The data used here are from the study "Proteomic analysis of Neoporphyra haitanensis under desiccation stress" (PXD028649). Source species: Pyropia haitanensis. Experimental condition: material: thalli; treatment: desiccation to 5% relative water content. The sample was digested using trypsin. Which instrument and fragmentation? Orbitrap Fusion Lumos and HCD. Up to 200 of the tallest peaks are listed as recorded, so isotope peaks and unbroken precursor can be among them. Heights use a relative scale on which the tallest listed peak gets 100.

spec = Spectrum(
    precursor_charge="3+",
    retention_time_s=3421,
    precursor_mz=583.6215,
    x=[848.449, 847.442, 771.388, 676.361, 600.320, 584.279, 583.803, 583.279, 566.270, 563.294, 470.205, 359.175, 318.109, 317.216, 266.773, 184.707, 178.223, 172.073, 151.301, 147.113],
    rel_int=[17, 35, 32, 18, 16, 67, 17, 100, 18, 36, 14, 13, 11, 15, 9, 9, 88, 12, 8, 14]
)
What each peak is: 563.294 y(5), 847.442 y(8), 771.388 b(8), 676.361 y(6), 566.270 y(11)-H2O 2+, 848.449 y(8) isotope, 600.320 b(6), 317.216 y(3), 147.113 y(1), 470.205 b(5)-NH3, 359.175 b(3), 172.073 int(GN)
Sequence: NPFGALGNMGNIMDAVK
Confidence: 99%
PTMs: none; Theoretical neutral mass: 1747.8386 Da; Error: +2.3 ppm; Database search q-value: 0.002; Protein match: Uncharacterized protein (I4F81_001209, A0ACC3BL05); Position in protein: 54-70; Residues whose order the peaks leave open: N1-F3, G4-L6, G7-N8, G10-N11, M13-D14, A15-V16